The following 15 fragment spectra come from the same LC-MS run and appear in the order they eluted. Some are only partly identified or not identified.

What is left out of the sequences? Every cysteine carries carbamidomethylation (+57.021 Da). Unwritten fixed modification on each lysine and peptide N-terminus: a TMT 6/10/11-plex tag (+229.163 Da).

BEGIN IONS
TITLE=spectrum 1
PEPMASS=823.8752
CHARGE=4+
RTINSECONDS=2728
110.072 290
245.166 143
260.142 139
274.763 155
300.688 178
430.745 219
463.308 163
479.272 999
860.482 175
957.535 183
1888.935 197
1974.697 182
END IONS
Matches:
#1 DTDSTGS[Phospho]PDRDGM[Oxidation]QPSPHEPPYHSK [speculative, 20%]
#2 DTDSTGSPDRDGM[Oxidation]QPS[Phospho]PHEPPYHSK [speculative, 20%]
#3 DTDS[Phospho]TGSPDRDGM[Oxidation]QPSPHEPPYHSK [speculative, 5%]
#4 DT[Phospho]DSTGSPDRDGM[Oxidation]QPSPHEPPYHSK [speculative, 5%]
#5 other [tentative, 50%]
Positional isomers that this scan does not fully resolve.
Annotated peaks (top candidate):
110.072,immonium H
300.688,y3^2
430.745,y5^2
463.308,y2
479.272,y6^2
860.482,y5
957.535,y6

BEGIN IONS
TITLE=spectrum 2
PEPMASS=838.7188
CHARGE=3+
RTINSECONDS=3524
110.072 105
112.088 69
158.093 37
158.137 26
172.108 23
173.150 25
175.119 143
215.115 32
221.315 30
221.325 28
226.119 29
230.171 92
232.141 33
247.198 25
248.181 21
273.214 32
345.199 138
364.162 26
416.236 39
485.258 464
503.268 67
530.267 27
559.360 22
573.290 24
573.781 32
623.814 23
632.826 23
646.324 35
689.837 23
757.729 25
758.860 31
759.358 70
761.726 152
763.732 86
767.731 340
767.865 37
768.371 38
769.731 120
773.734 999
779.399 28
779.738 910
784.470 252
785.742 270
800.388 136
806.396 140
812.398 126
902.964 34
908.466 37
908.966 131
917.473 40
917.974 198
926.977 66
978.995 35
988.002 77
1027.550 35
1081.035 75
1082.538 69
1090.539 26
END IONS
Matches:
#1 DAS[Phospho]PGRGSHSQSSS[Phospho]PGALTLGR [fair, 65%]
#2 DAS[Phospho]PGRGSHSQSS[Phospho]SPGALTLGR [speculative, 5%]
#3 DASPGRGSHS[Phospho]QSSS[Phospho]PGALTLGR [speculative, 5%]
#4 DASPGRGS[Phospho]HSQSSS[Phospho]PGALTLGR [speculative, 5%]
#5 other [speculative, 20%]
Positional isomers that this scan does not fully resolve.
Annotated peaks (top candidate):
110.072,immonium H
112.088,immonium R-NH3
158.093,y1-NH3
175.119,y1
215.115,y2-NH3
226.119,internal PGA
230.171,whole tag
232.141,y2
345.199,b1
416.236,b2
485.258,b3-H3PO4
559.360,y5
646.324,b11-H3PO4^2
689.837,b12-H3PO4^2
784.470,y8
917.473,y19-H3PO4^2
1027.550,y11-H3PO4

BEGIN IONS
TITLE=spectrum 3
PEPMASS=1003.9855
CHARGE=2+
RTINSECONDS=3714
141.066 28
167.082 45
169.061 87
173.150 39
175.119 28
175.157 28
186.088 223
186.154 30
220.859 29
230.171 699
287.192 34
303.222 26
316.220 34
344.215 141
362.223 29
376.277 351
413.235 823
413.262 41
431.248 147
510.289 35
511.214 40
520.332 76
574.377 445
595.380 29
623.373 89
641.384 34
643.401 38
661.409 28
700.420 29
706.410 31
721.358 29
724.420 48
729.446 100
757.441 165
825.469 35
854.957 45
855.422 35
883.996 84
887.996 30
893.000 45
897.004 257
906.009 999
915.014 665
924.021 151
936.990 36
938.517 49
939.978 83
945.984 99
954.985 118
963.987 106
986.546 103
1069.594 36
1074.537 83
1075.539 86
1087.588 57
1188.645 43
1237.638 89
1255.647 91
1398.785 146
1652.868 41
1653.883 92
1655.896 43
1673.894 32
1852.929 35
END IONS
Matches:
#1 GGS[Phospho]PLTTTQGGS[Phospho]PTK [good, 95%]
Annotated peaks:
230.171,whole tag
287.192,b1
316.220,a2
344.215,b2
376.277,y1
413.235,b3-H3PO4
510.289,b4-H3PO4
511.214,b3
574.377,y3
623.373,b5-H3PO4
643.401,y4-H3PO4
700.420,y5-H3PO4
721.358,b5
724.420,b6-H3PO4
757.441,y6-H3PO4
825.469,b7-H3PO4
855.422,y6
986.546,y8-H3PO4
1188.645,y10-H3PO4
1398.785,y12-H3PO4

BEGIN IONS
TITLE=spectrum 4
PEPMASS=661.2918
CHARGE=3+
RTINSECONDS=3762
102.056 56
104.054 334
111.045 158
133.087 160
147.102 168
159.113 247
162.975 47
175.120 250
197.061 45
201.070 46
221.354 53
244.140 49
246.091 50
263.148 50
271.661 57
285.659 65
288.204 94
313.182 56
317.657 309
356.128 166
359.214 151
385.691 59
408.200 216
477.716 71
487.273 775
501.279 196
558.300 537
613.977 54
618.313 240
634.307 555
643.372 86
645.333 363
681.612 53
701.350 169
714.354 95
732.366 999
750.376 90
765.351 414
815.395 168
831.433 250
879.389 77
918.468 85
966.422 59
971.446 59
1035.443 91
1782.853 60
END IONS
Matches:
#1 EQM[Oxidation]MNSSVSSGSGS[Phospho]LR [fair, 65%]
#2 EQM[Oxidation]MNSSVSSGS[Phospho]GSLR [speculative, 35%]
Positional isomers that this scan does not fully resolve.
Annotated peaks (top candidate):
102.056,immonium E
104.054,immonium M
175.120,y1
246.091,internal MN
288.204,y2
359.214,b1
487.273,b2
501.279,y5-H3PO4
558.300,y6-H3PO4
634.307,b3
645.333,y7-H3PO4
701.350,b4-CH4SO
732.366,y8-H3PO4
765.351,b4
815.395,b5-CH4SO
831.433,y9-H3PO4
879.389,b5
918.468,y10-H3PO4
966.422,b6
1035.443,b7-H2O

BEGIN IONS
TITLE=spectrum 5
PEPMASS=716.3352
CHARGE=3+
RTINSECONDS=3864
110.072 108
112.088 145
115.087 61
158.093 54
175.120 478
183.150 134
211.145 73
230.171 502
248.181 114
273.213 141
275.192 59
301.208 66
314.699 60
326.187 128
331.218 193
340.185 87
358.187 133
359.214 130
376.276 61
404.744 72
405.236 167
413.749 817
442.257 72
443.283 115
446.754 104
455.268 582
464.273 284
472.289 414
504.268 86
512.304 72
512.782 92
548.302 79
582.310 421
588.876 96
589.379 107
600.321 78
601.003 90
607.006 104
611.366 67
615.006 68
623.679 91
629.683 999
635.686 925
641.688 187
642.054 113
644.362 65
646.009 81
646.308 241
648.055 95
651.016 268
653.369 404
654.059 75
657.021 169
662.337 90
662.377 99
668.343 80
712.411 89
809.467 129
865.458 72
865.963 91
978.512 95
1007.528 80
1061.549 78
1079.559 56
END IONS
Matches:
#1 EM[Oxidation]GT[Phospho]PLADT[Phospho]PTRPVTR [firm, 99%]
Annotated peaks:
112.088,immonium R-NH3
158.093,y1-NH3
175.120,y1
230.171,whole tag
314.699,y5^2
331.218,a1
359.214,b1
404.744,y7-H2O^2
405.236,y7-NH3^2
413.749,y7^2
472.289,y4
512.782,y9-H3PO4^2
548.302,y10-H3PO4^2
611.366,y5-NH3
646.308,b4-H3PO4
653.369,y12-H3PO4^2
712.411,y6-NH3
809.467,y7-NH3

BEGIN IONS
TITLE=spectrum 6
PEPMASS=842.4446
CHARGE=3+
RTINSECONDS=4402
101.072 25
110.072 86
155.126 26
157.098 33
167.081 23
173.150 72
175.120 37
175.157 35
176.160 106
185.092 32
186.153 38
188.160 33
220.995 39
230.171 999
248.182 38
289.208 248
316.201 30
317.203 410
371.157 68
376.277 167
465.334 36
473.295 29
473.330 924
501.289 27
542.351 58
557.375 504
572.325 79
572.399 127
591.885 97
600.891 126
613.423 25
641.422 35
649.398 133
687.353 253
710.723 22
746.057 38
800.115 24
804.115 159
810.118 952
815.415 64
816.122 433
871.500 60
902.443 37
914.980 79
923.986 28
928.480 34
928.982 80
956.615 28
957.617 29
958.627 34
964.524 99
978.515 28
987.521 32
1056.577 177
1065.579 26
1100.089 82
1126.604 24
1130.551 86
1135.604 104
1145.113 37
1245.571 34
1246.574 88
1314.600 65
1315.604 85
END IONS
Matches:
#1 SPSADQSLDDS[Phospho]PSKVPK [firm, 99%]
Annotated peaks:
101.072,immonium Q
157.098,internal PS-CO
167.081,internal PS-H2O
185.092,internal PS
230.171,whole tag
289.208,a1
317.203,b1
371.157,internal PSAD
376.277,y1
465.334,y4^2
473.295,a3
473.330,y2
501.289,b3
542.351,internal PSK
557.375,y6^2
572.325,b4
572.399,y3
591.885,y7-H3PO4^2
641.422,internal PSKV
649.398,y8-H3PO4^2
687.353,b5
815.415,b6
902.443,b7
928.480,b14-H3PO4^2
1130.551,b9
1314.600,b11-H3PO4
1315.604,b11-H3PO4+i

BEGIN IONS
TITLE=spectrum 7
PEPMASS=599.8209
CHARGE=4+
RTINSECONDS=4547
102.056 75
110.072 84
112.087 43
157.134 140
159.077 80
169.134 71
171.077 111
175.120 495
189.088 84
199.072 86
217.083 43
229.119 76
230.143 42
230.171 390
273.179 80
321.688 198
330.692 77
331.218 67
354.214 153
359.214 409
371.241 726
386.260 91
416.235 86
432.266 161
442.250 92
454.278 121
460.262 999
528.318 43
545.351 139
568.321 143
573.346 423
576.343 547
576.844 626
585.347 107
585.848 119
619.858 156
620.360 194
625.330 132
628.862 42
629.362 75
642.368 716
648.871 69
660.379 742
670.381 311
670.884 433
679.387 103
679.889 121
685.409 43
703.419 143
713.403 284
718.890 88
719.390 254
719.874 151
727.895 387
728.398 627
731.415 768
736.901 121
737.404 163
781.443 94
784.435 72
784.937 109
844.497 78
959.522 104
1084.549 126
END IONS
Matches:
#1 ETISAIDTSPKENT[Phospho]PVR [firm, 99%]
Annotated peaks:
102.056,immonium E
112.087,immonium R-NH3
159.077,internal SA
171.077,internal TS-H2O
175.120,y1
189.088,internal TS
199.072,internal DT-H2O
217.083,internal DT
229.119,internal ID
230.171,whole tag
331.218,a1
354.214,y3-NH3
359.214,b1
371.241,y3
432.266,a2
442.250,b2-H2O
454.278,y4-H3PO4
460.262,b2
545.351,a3
568.321,y5-H3PO4
573.346,b3
576.343,y8-H3PO4^2
576.844,y8-H3PO4^2+i
619.858,y9-H3PO4^2
620.360,y9-H3PO4^2+i
625.330,y8^2
642.368,b4-H2O
660.379,b4
670.381,y10-H3PO4^2
670.884,y10-H3PO4^2+i
703.419,a5
713.403,b5-H2O
727.895,y11-H3PO4^2
728.398,y11-H3PO4^2+i
731.415,b5
784.435,y12-H3PO4^2
784.937,y12-H3PO4^2+i
844.497,b6
959.522,b7

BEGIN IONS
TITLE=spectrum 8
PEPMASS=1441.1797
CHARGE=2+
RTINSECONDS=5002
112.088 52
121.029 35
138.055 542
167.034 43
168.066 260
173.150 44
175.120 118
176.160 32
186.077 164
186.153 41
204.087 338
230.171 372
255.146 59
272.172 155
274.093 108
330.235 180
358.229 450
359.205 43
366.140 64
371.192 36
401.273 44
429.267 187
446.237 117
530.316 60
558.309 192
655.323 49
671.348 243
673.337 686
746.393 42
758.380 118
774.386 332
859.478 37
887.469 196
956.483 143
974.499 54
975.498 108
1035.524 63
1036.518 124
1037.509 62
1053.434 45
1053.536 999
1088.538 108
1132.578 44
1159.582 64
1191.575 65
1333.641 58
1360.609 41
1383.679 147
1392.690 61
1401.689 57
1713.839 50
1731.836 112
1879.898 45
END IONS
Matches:
#1 QAEDTISNASSQLSS[Phospho]PPTSPQSSPR [good, 90%]
#2 QAEDTISNASSQLS[Phospho]SPPTSPQSSPR [speculative, 5%]
Positional isomers that this scan does not fully resolve.
Annotated peaks (top candidate):
112.088,immonium R-NH3
175.120,y1
230.171,whole tag
255.146,y2-NH3
272.172,y2
330.235,a1
358.229,b1
359.205,y3
401.273,a2
429.267,b2
446.237,y4
530.316,a3
558.309,b3
655.323,b4-H2O
671.348,y6
673.337,b4
746.393,a5
758.380,y7
774.386,b5
859.478,a6
887.469,b6
956.483,y9
974.499,b7
1035.524,y10-H2O
1053.536,y10
1088.538,b8
1159.582,b9
1333.641,b11

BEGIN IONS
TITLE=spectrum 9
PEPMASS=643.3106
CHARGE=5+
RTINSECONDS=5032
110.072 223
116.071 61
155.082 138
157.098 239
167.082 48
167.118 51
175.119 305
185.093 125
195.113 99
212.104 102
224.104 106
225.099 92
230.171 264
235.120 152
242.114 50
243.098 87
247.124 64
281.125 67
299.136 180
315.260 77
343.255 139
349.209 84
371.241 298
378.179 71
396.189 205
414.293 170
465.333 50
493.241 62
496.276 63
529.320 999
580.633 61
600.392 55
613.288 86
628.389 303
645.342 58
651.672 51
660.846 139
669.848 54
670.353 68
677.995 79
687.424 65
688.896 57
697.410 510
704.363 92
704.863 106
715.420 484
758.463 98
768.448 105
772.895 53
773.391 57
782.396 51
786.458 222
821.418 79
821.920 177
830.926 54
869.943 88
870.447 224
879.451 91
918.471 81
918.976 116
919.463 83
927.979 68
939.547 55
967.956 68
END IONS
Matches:
#1 LADVSAPSGGPPPPHS[Phospho]PYSGPPSRGS[Phospho]PVR [tentative, 55%]
#2 LADVSAPSGGPPPPHS[Phospho]PYSGPPS[Phospho]RGSPVR [speculative, 15%]
#3 LADVSAPS[Phospho]GGPPPPHSPYSGPPSRGS[Phospho]PVR [speculative, 10%]
#4 other [speculative, 20%]
Positional isomers that this scan does not fully resolve.
Annotated peaks (top candidate):
110.072,immonium H
155.082,internal GP
157.098,internal PS-CO
167.082,internal PS-H2O
167.118,internal PP-CO
175.119,y1
185.093,internal PS
195.113,internal PP
212.104,internal GGP
224.104,internal PSG-H2O
230.171,whole tag
235.120,internal PH
242.114,internal PSG
299.136,internal PSGG
315.260,a1
343.255,b1
371.241,y3
396.189,internal PSGGP
414.293,b2
493.241,internal PSGGPP
496.276,y10-H3PO4^2
529.320,b3
600.392,a4
628.389,b4
669.848,y13-H3PO4^2
670.353,y13-H3PO4^2+i
687.424,a5
697.410,b5-H2O
715.420,b5
758.463,a6
768.448,b6-H2O
786.458,b6

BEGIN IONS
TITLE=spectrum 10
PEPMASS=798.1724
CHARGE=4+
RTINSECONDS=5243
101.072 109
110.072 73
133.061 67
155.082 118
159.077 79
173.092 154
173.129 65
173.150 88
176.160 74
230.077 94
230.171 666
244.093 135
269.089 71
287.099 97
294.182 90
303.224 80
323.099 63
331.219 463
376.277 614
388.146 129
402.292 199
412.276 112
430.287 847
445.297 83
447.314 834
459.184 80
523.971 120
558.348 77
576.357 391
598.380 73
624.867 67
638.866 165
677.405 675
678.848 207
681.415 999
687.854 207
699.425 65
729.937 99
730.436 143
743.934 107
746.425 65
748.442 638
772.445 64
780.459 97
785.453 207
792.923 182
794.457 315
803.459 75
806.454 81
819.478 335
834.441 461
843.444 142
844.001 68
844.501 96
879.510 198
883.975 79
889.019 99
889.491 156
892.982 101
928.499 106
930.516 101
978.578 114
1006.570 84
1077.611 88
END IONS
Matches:
#1 TVPATPPRTGS[Phospho]PLTVATGNDQAATEAK [fair, 65%]
#2 TVPAT[Phospho]PPRTGSPLTVATGNDQAATEAK [speculative, 25%]
#3 TVPATPPRT[Phospho]GSPLTVATGNDQAATEAK [speculative, 10%]
Positional isomers that this scan does not fully resolve.
Annotated peaks (top candidate):
101.072,immonium Q
155.082,internal AT-H2O
159.077,internal TG
173.092,internal AT
230.077,internal ND
230.171,whole tag
244.093,internal DQ
287.099,internal GND
303.224,a1
331.219,b1
376.277,y1
388.146,internal TGND
402.292,a2
412.276,b2-H2O
430.287,b2
447.314,y2
558.348,y3-H2O
576.357,y3
598.380,b4
638.866,b11-H3PO4^2
677.405,y4
678.848,b11-H2O^2
681.415,b5-H2O
687.854,b11^2
699.425,b5
730.436,y5-H2O
743.934,b13-H3PO4^2
748.442,y5
792.923,b13^2
794.457,b14-H3PO4^2
819.478,y6
834.441,b14-H2O^2
843.444,b14^2
879.510,b16-H3PO4^2
883.975,b15-H2O^2
892.982,b15^2
928.499,b16^2
930.516,y7-NH3

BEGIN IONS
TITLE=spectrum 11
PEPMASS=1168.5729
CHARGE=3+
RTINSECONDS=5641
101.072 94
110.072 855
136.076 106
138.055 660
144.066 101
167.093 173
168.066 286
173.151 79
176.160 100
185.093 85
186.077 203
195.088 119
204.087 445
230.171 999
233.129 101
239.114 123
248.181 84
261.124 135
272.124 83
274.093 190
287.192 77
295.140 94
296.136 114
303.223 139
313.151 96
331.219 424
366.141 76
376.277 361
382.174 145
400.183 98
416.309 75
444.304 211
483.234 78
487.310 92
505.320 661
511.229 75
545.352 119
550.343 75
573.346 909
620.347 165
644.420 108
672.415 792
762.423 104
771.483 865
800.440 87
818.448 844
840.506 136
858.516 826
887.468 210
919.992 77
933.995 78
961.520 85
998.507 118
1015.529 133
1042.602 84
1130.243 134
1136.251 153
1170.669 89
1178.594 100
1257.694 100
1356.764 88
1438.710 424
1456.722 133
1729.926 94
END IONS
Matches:
#1 TLEVVSPSQSVTGSAGHTPYYQS[Phospho]PTDEK [firm, 99%]
Annotated peaks:
101.072,immonium Q
110.072,immonium H
136.076,immonium Y
167.093,internal GH-CO
185.093,internal SP
195.088,internal GH
230.171,whole tag
233.129,internal PY-CO
239.114,internal HT
261.124,internal PY
272.124,internal SPS
295.140,internal PSQ-H2O
296.136,internal GHT
303.223,a1
313.151,internal PSQ
331.219,b1
376.277,y1
400.183,internal SPSQ
416.309,a2
444.304,b2
487.310,y2-H2O
505.320,y2
545.352,a3
573.346,b3
620.347,y3
644.420,a4
672.415,b4
771.483,b5
800.440,y5-H2O
818.448,y5
840.506,b6-H2O
858.516,b6
887.468,y6-H3PO4
933.995,b17^2
1015.529,y7-H3PO4
1042.602,b8
1170.669,b9
1178.594,y8-H3PO4
1257.694,b10
1356.764,b11
1438.710,y10-H3PO4
1729.926,b16

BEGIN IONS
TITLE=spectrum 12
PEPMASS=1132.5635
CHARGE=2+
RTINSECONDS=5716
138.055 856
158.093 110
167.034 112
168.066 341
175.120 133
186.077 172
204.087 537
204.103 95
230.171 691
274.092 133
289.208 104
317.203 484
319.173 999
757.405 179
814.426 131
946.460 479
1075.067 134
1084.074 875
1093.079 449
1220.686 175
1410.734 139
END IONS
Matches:
#1 SPSGGAAGPLLT[Phospho]PSQSLDGSR [good, 90%]
Annotated peaks:
158.093,y1-NH3
175.120,y1
230.171,whole tag
289.208,a1
317.203,b1
319.173,y3
757.405,b7
814.426,b8
946.460,y9
1220.686,b12-H3PO4

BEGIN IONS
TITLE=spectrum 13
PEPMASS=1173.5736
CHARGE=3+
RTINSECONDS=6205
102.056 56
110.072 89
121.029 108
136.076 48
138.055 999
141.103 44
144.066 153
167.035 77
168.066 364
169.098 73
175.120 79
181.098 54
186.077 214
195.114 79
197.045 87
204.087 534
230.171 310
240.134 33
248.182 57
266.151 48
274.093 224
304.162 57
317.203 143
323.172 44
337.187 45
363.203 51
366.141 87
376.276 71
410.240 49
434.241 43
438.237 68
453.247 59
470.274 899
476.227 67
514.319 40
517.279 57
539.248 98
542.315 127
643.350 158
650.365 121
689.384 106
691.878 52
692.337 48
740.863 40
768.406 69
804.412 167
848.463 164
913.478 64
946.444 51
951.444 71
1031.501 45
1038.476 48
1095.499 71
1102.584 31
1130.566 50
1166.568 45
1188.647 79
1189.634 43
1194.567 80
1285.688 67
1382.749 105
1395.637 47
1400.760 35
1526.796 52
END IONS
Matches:
#1 SPGAFDM[Oxidation]SGVGGSLAESVGSPPPAATPTPT[Phospho]PPTR [good, 95%]
#2 SPGAFDM[Oxidation]SGVGGSLAESVGSPPPAATPT[Phospho]PTPPTR [speculative, 5%]
Positional isomers that this scan does not fully resolve.
Annotated peaks (top candidate):
102.056,immonium E
175.120,y1
230.171,whole tag
240.134,internal PAA
266.151,internal PPA
317.203,b1
337.187,internal PPAA
363.203,internal PPPA
434.241,internal PPPAA
438.237,internal PPAAT
453.247,y4-NH3
470.274,y4
514.319,a4
542.315,b4
643.350,y13-H3PO4^2
650.365,y6-H3PO4
689.384,b5
691.878,y14-H3PO4^2
692.337,y13^2
740.863,y14^2
804.412,b6
848.463,y8-H3PO4
946.444,y8
951.444,b7
1031.501,b9-CH4SO
1038.476,b8
1095.499,b9
1130.566,b10-CH4SO
1166.568,a10
1188.647,y12-H3PO4
1194.567,b10
1285.688,y13-H3PO4
1382.749,y14-H3PO4
1395.637,b13
1526.796,y16-H3PO4

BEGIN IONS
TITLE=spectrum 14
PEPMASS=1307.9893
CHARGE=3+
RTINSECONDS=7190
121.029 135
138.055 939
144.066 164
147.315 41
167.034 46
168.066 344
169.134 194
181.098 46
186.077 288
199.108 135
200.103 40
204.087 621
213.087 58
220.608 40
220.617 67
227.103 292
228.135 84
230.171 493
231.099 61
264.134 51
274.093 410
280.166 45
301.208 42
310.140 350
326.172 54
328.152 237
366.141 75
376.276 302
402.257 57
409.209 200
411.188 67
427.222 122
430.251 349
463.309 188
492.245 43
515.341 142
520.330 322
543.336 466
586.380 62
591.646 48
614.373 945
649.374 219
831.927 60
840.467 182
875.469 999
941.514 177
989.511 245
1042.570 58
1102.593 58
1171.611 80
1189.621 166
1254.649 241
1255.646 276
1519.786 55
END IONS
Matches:
#1 AELAPETTET[Phospho]PVETPETVQATDLSLNPEEGSK [fair, 70%]
#2 AELAPETTETPVET[Phospho]PETVQATDLSLNPEEGSK [speculative, 15%]
Positional isomers that this scan does not fully resolve.
Annotated peaks (top candidate):
181.098,internal TP-H2O
199.108,internal TP
200.103,internal QA
213.087,internal ET-H2O
227.103,internal PE
228.135,internal VQ
230.171,whole tag
231.099,internal ET
301.208,b1
310.140,internal PET-H2O
326.172,internal PVE
328.152,internal PET
376.276,y1
402.257,a2
427.222,internal PVET
430.251,b2
463.309,y2
515.341,a3
520.330,y3
543.336,b3
586.380,a4
614.373,b4
649.374,y4
840.467,b6
875.469,y6
941.514,b7
989.511,y7
1042.570,b8
1102.593,y8
1171.611,b9
1189.621,y9
1254.649,b10-H3PO4
1255.646,b10-H3PO4+i

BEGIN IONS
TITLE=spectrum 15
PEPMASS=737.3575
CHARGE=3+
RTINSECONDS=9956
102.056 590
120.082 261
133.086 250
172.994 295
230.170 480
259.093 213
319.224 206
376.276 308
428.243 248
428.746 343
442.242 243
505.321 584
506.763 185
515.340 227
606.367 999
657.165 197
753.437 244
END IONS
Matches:
#1 VVSS[Phospho]TSEEEEAFTEK [speculative, 30%]
#2 VVSSTS[Phospho]EEEEAFTEK [speculative, 30%]
#3 VVSST[Phospho]SEEEEAFTEK [speculative, 25%]
Positional isomers that this scan does not fully resolve.
Annotated peaks (top candidate):
102.056,immonium E
120.082,immonium F
230.170,whole tag
259.093,internal EE
376.276,y1
505.321,y2
515.340,b3
606.367,y3
753.437,y4

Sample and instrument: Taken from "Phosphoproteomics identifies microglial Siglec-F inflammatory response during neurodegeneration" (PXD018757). The sample was prepared from Mus musculus. Conditions of this sample: method: TMT labelled, phosphopeptide enrichment, LC-MS/MS. Proteins were subjected to digestion with trypsin. Dissociation method: HCD.